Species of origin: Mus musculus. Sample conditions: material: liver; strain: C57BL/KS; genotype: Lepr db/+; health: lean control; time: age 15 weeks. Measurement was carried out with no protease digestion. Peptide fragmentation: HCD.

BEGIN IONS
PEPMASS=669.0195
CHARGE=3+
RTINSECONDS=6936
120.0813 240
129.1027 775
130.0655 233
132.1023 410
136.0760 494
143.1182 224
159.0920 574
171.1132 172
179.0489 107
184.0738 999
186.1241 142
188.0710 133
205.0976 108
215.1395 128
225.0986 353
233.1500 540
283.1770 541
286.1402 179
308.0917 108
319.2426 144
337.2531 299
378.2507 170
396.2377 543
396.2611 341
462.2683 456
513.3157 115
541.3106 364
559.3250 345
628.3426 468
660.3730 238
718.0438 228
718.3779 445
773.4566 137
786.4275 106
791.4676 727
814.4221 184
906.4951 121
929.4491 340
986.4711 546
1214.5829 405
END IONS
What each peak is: 132.1023: y1 +L; 233.1500: y2 +T; 791.4676: y7; 396.2377: y7^2; 906.4951: y8 +D; 541.3106: b5; 628.3426: b6 +S; 814.4221: b7 +W; 929.4491: b8 +D; 986.4711: b9 +G; 1214.5829: b11 +LD; 215.1395: y2-H2O; 773.4566: y7-H2O; 513.3157: a5; 786.4275: a7; 143.1182: internal GL-CO; 171.1132: internal GL; 186.1241: internal GK; 283.1770: internal PGK; 286.1402: internal DGL; 396.2611: internal PGKL; 559.3250: internal PGKLY; 660.3730: internal PGKLYT; 136.0760: imm(Y); 159.0920: imm(W)
Putative peptide: RPSSISWDGLDPGKLYTL
ID confidence: 0.99
Formula: C91H141N23O28; Intensity explained: 64%; Backbone bonds with an ion: 9 of 17; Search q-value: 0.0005; Organism: Mus musculus